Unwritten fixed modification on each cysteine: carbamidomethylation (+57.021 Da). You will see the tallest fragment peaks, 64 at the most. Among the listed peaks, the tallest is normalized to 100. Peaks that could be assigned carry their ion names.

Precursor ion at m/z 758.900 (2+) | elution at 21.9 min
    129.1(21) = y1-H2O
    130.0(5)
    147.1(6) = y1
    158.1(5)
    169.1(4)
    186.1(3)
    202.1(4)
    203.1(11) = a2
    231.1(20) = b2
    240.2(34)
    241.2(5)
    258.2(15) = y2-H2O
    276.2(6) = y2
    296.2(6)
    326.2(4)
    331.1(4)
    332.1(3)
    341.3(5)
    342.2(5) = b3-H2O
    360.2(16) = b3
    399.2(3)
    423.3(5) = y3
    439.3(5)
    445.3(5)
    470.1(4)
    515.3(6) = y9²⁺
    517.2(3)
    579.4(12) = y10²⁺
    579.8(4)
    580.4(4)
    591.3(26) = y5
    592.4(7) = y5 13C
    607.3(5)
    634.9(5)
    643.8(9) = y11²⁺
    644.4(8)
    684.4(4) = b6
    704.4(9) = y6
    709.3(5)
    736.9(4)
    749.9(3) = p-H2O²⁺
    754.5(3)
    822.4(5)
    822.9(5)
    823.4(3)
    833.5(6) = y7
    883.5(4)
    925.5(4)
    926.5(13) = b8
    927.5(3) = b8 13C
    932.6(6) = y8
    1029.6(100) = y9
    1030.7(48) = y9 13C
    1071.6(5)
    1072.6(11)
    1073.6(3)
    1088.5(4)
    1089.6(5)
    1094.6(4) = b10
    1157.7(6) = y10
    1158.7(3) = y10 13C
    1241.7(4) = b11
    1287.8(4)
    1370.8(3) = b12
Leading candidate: TEEKPVELPAFEK - 0.99
Elemental formula: C69H109N15O23
Calculated monoisotopic mass: 1515.7821 Da
Cleavages seen: 10 of 12
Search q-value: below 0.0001
From protein: NADH dehydrogenase (Ubiquinone) 30 kDa subunit (Nmar_0278, A9A346)
Protein's organism: Nitrosopumilus maritimus
Stretches of unproven order: T1-E2, P9-A10

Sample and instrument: The specimen is from Nitrosopumilus maritimus SCM1. Conditions of this sample: strain: SCM1; material: whole cells; medium: trace metal clean medium with 1 mM ammonia. Proteins were subjected to digestion with trypsin. Spectra were acquired on Orbitrap Fusion. Fragments were measured at unit resolution, so match them within 0.5 m/z.